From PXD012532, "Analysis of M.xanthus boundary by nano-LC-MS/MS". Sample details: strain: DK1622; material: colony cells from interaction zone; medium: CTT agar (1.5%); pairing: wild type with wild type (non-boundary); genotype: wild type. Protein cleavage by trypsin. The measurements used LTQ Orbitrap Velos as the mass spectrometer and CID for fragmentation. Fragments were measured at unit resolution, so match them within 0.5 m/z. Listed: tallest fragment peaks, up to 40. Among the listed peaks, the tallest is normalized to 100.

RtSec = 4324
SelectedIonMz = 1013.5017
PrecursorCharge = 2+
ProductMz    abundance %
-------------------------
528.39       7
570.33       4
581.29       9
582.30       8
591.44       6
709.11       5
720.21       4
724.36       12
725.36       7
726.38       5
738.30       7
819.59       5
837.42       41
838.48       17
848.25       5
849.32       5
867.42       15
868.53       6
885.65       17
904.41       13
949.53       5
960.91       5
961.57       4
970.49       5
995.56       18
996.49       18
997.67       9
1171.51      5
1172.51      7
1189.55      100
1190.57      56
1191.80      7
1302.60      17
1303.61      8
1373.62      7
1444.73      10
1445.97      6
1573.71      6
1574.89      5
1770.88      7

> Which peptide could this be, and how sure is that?
GAQPVEAAIPFEHTTSGLNS
Probability: 99%
Also possible: none

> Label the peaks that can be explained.
y11 at 1189.55, y12 +I at 1302.60, y13 +A at 1373.62, y14 +A at 1444.73, y15 +E at 1573.71, y17++ +PV at 885.65, y18++ +Q at 949.53, b6 at 582.30, b8 +AA at 724.36, b9 +I at 837.42, b18++ at 904.41, y11-H2O at 1171.51, y11-NH3 at 1172.51, b8 isotope at 725.36, b9 isotope at 838.48, y11 isotope at 1190.57, y12 isotope at 1303.61, y15 isotope at 1574.89

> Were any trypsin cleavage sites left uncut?
Missed sites: 0.

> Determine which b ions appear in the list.
b6, b8, b9 and b18.